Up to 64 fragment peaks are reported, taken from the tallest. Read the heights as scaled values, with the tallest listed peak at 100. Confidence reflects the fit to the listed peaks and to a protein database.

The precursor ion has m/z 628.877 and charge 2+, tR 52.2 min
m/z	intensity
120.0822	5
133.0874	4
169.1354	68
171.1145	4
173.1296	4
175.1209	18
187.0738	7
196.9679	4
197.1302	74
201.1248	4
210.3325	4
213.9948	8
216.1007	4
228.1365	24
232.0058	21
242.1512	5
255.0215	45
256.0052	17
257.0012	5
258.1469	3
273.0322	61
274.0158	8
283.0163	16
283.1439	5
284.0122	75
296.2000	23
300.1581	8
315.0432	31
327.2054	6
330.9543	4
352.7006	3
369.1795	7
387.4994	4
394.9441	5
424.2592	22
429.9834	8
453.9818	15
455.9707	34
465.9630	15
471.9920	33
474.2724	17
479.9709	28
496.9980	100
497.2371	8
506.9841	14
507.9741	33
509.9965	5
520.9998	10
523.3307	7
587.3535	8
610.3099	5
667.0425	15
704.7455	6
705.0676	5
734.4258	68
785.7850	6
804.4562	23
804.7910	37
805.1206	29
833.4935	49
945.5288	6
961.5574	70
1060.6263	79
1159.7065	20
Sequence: PVVQVFIAVER
Probability: 0.99
Alternative assignments: n/a
Mods: none
Share of listed intensity explained: 40%
Measured neutral mass: 1255.739 Da
Residues whose order the peaks leave open: A8-E10
Labelled peaks:
175.1209 → y1
474.2724 → y4
587.3535 → y5
734.4258 → y6
833.4935 → y7
961.5574 → y8
1060.6263 → y9
1159.7065 → y10
197.1302 → b2
296.2000 → b3
424.2592 → b4
523.3307 → b5
169.1354 → a2
300.1581 → int. AVE
327.2054 → int. VVQ
120.0822 → imm F

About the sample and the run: Origin (species): Homo sapiens. Proteolysis was carried out with trypsin. The experiment used HCD for fragmentation.